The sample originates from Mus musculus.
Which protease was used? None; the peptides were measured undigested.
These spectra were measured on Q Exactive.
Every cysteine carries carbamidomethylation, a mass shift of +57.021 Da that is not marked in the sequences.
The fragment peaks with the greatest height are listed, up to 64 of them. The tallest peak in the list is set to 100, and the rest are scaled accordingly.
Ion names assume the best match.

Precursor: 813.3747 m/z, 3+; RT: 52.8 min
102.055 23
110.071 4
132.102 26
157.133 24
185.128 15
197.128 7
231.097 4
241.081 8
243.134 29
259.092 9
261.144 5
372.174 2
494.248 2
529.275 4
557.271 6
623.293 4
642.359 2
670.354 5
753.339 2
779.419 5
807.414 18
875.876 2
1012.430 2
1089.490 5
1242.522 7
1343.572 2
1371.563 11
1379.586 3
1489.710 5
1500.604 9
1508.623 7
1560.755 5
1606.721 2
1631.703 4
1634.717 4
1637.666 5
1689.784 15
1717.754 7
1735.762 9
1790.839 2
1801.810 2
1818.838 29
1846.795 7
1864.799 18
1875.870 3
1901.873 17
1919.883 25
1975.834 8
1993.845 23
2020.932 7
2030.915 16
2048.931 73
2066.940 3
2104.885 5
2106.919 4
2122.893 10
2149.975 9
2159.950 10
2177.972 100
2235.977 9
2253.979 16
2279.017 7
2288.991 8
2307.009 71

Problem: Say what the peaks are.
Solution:
132.102 y(1)
261.144 y(2)
1631.703 y(14)
2253.979 y(19)
185.128 b(2)
557.271 b(5)
670.354 b(6)
807.414 b(7)
1489.710 b(13)
1560.755 b(14)
1689.784 b(15)
1818.838 b(16)
1919.883 b(17)
2048.931 b(18)
2177.972 b(19)
1089.490 b(19)++
2307.009 b(20)
243.134 y(2)-H2O
372.174 y(3)-H2O
875.876 y(15)-H2O++
2106.919 y(18)-H2O
2235.977 y(19)-H2O
1801.810 b(16)-NH3
1901.873 b(17)-H2O
2030.915 b(18)-H2O
2159.950 b(19)-H2O
2288.991 b(20)-H2O
157.133 a(2)
529.275 a(5)
642.359 a(6)
779.419 a(7)
1790.839 a(16)
2020.932 a(18)
2149.975 a(19)
2279.017 a(20)
231.097 internal-ET
241.081 internal-EE-H2O
259.092 internal-EE
494.248 internal-GWLH
102.055 imm E
110.071 imm H

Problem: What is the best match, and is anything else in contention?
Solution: ALEGWLHPEDRGQAEETEEEL
Match probability: 99%

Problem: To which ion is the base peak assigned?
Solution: The ion b(19) gives the peak at m/z 2177.972; it corresponds to the first 19 residues (ALEGWLHPEDRGQAEETEE), charge 1+.

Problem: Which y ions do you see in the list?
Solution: y1, y2, y14 and y19.

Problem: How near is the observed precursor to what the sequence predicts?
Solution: -0.4 ppm, based on a calculated m/z of 813.3751.

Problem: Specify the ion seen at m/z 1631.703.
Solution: m/z 1631.703: y(14), the last 14 residues (PEDRGQAEETEEEL), charge 1+.